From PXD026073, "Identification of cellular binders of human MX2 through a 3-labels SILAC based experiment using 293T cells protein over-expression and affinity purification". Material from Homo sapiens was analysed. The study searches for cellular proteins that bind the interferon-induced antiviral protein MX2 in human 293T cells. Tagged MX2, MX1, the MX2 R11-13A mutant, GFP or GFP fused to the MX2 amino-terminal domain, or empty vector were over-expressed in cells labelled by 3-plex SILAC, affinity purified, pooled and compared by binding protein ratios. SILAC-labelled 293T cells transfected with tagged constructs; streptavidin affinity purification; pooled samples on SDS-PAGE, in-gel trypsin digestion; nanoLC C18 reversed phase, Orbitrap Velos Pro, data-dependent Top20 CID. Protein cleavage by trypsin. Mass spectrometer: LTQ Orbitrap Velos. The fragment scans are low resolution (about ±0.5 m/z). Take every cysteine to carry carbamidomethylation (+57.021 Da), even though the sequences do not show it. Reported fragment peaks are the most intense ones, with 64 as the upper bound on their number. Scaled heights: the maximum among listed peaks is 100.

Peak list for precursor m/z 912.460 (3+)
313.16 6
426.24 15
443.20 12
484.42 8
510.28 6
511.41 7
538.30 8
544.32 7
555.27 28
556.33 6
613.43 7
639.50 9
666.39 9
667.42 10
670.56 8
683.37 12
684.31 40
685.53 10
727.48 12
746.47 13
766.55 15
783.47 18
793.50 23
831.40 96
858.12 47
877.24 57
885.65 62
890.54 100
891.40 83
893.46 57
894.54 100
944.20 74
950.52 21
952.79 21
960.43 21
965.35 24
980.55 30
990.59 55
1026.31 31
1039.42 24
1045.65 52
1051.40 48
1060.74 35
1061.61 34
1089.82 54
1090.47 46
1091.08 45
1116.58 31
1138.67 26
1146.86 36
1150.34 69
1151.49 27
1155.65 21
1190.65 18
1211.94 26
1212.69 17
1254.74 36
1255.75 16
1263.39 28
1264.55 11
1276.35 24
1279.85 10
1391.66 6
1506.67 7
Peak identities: {"y2 +QR(+10.01)": 313.16, "y3 +L": 426.24, "y4 +E": 555.27, "y5 +E": 684.31, "y6 +F": 831.40, "y8 +TL": 1045.65, "y9 +A": 1116.58, "y13 2+": 793.50, "y16 2+ +AYV": 960.43, "b4": 443.20, "b5 +T": 544.32, "b10": 1051.40, "b13 +VIQ": 1391.66, "b14 +D": 1506.67, "b18 2+": 952.79, "b19 2+ +F": 1026.31, "b20 2+ +E": 1091.08, "b21 2+ +E": 1155.65, "b22 2+ +L": 1211.94, "b23 2+ +Q": 1276.35, "y4-NH3": 538.30, "y5-H2O": 666.39, "b18-H2O 2+": 944.20, "y20 2+ or b21-H2O 2+": 1146.86, "y4 iso1": 556.33}
Putative peptide: AEEITSDAAYVIQDLATLFEELQR(+10.01)
Conf.: 99%
Not ruled out: -
Bond coverage: 15 of 23 | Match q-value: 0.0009